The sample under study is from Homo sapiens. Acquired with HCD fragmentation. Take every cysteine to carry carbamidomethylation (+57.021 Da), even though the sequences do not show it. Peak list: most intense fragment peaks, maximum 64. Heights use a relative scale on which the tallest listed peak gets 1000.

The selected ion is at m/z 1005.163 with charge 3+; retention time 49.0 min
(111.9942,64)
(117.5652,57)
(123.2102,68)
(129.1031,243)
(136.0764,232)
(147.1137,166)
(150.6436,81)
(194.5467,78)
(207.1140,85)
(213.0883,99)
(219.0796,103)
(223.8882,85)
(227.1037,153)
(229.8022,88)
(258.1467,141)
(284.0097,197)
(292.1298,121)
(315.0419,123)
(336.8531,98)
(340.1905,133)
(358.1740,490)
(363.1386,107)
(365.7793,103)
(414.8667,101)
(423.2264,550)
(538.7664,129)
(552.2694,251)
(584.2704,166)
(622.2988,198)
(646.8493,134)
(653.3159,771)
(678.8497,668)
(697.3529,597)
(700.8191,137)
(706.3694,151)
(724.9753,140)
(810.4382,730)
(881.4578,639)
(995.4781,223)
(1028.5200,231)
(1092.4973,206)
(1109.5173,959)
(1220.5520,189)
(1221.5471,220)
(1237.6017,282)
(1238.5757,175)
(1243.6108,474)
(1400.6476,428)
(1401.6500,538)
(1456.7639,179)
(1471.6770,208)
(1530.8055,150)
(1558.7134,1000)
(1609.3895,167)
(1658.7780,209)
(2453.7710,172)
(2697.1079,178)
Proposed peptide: KNDPEILAM[Oxidation]TNLVSAYQNNDITEFEK (prob. 0.99)
Molecular formula: C130H205N33O47S
Theoretical neutral mass: 3012.4386 Da
Cleavages seen: 16 of 25
Protein match: COP9 signalosome complex subunit 2 (COPS2, P61201)
Location: 303-328
Precursor neutral mass: 3012.467 Da
Residues whose order the peaks leave open: K1-D3, P4-E5, A8-M9, T10-N11, Y16-Q17, N19-I21, F24-E25
Annotated peaks: {"y1+": 147.1137, "y3+": 423.2264, "y4+": 552.2694, "y5+": 653.3159, "y8+": 995.4781, "y9+": 1109.5173, "y11+": 1400.6476, "y11++": 700.8191, "y12+": 1471.6770, "y13+": 1558.7134, "b3+": 358.1740, "b5+": 584.2704, "b6+": 697.3529, "b7+": 810.4382, "b9+": 1028.5200, "b11+": 1243.6108, "b11++": 622.2988, "b12++": 678.8497, "y1-H2O+": 129.1031, "y2-H2O+": 258.1467, "y9-NH3+": 1092.4973, "y10-NH3+": 1220.5520, "int. DP": 213.0883, "int. AM[Oxidation]": 219.0796, "int. PE": 227.1037, "int. YQ": 292.1298, "int. PEI": 340.1905, "imm Y": 136.0764, "y10-NH3+ isotope": 1221.5471, "y11+ isotope": 1401.6500}